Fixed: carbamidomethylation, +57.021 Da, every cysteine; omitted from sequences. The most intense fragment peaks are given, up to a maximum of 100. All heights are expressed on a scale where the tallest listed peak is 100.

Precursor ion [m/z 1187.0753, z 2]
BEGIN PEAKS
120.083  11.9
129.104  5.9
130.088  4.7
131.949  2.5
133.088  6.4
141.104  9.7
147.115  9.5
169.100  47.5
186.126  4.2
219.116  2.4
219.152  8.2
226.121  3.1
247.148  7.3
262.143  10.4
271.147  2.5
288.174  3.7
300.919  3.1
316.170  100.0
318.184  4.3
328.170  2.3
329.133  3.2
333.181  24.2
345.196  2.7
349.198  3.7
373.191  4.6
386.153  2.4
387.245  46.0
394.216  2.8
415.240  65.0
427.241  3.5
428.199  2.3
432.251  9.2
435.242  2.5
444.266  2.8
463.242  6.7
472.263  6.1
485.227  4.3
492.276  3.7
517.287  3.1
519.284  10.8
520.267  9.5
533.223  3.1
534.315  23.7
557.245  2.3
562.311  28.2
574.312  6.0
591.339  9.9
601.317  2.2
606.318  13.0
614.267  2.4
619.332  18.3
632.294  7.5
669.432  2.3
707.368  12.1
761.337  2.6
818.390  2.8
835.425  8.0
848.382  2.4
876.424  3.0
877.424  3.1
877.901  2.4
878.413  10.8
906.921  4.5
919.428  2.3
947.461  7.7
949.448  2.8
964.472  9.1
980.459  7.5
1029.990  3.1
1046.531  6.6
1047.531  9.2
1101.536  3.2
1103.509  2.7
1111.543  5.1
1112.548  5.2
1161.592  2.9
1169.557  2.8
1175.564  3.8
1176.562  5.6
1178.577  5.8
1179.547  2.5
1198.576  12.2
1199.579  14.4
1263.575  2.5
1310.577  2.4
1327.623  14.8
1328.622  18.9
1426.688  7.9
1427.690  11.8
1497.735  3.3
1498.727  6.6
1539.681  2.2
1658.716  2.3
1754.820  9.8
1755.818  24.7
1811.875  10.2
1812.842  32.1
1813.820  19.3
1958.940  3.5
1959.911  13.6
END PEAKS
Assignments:
ion	m/z
y1+	147.115
y2+	262.143
y3+	333.181
y4+	432.251
y5+	519.284
y6+	606.318
y7+	707.368
y8+	835.425
y9+	964.472
y10+	1111.543
y11+	1198.576
y12+	1327.623
y13+	1426.688
y14+	1497.735
y16+	1754.820
b2+	169.100
b3+	316.170
b4+	415.240
b5+	562.311
b6+	619.332
b8+	876.424
b9+	947.461
b10+	1046.531
b11+	1175.564
y1-H2O+	129.104
y1-NH3+	130.088
b6-H2O+	601.317
a2+	141.104
a3+	288.174
a4+	387.245
a5+	534.315
a6+	591.339
internal AF	219.116
internal FV-CO	219.152
internal FV	247.148
internal AFV	318.184
internal PCA	329.133
internal GPCA	386.153
internal FVF	394.216
internal PCAV	428.199
internal PCAVE	557.245
imm(F)	120.083
b8+ M+1	877.424
y10+ M+1	1112.548
y11+ M+1	1199.579
y12+ M+1	1328.622
y13+ M+1	1427.690
Top candidate: PAFVFGPCAVESFEQTSSVADK
How sure: 99%
Modified residues: only the fixed ones
Elemental formula: C106H157N25O35S
Theoretical neutral mass: 2372.0995 Da
Precursor mass error: +15.4 ppm
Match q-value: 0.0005
Source protein: 3-deoxy-D-arabino-heptulosonate 7-phosphate synthase chorismate mutase-isozyme 3 (aroX, A0A1D2KA86)
Residues: 119-140
Organism: Brochothrix thermosphacta

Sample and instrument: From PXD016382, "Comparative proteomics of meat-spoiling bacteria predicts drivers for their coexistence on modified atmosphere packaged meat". Cleaved with trypsin. Tandem mass spectra were obtained on Q Exactive HF-X by means of HCD fragmentation.